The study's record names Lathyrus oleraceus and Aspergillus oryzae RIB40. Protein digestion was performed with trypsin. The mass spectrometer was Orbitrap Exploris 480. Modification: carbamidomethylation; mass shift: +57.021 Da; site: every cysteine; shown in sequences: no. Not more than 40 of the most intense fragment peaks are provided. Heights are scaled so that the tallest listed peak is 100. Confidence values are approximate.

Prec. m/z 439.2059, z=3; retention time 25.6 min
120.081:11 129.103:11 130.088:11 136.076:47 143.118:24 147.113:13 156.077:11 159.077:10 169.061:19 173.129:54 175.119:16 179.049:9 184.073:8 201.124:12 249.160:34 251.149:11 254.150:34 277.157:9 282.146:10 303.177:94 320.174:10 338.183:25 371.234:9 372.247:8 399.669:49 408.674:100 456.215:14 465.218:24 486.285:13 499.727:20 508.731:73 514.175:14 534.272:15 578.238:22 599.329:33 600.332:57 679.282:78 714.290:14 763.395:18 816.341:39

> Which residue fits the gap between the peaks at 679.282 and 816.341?
Between the peaks lies a gap of 137.059, matching histidine (H), for which the residue mass is 137.059.

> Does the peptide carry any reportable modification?
No modifications to list.

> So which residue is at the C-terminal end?
R, arginine.

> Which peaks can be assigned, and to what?
- y1 +R, 175.119
- y2 +Q, 303.177
- y4 +CD, 578.238
- y5 +T, 679.282
- y6 +H, 816.341
- y6++, 408.674
- y7++ +I, 465.218
- y8++ +S, 508.731
- y6-H2O++, 399.669
- y7-H2O++, 456.215
- y8-H2O++, 499.727
- b2-H2O, 169.061
- b3-H2O, 282.146
- a2, 159.077
- internal IS-CO, 173.129
- internal IS, 201.124
- internal IH, 251.149
- internal SIH-H2O, 320.174
- internal SIH, 338.183
- internal HTCD, 514.175

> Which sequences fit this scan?
- EGISIHTCDQR, almost certain, 99%

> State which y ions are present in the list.
y1, y2, y4, y5, y6, y7 and y8.

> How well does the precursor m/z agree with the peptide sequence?
Expected m/z 439.2068; deviation -2.1 ppm.

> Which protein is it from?
DNA, SC038 (AO090038000364, Q2U2Q2, Aspergillus oryzae), residues 98 to 108.